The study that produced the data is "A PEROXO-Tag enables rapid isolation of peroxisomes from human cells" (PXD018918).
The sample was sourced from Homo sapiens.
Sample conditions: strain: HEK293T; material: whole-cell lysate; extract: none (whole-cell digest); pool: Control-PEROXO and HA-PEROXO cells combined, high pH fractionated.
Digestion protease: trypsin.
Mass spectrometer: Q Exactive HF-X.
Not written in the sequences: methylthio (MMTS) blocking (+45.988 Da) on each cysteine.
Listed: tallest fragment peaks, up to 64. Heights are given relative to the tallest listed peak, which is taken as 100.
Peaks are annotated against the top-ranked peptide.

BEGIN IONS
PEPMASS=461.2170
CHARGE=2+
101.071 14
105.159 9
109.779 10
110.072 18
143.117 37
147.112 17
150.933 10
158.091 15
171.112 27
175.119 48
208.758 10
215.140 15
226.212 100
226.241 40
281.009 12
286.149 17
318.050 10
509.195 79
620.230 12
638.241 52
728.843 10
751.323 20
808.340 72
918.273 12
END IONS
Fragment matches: 101.071 (imm(Q)), 143.117 (a(2)), 158.091 (y(1)-NH3), 171.112 (b(2)), 175.119 (y(1)), 286.149 (y(2)-NH3), 509.195 (y(4)), 620.230 (y(5)-H2O), 638.241 (y(5)), 751.323 (y(6)), 808.340 (y(7))
Putative peptide: LGLEGCQR
Estimated confidence: 0.99
Calculated monoisotopic mass: 920.4208 Da
Precursor mass error: -1.5 ppm
Protein match: Exosome complex component MTR3 (EXOSC6, Q5RKV6)
Residues: 243-250
Observed mass: 920.419 Da
Order taken from the database: G5-Q7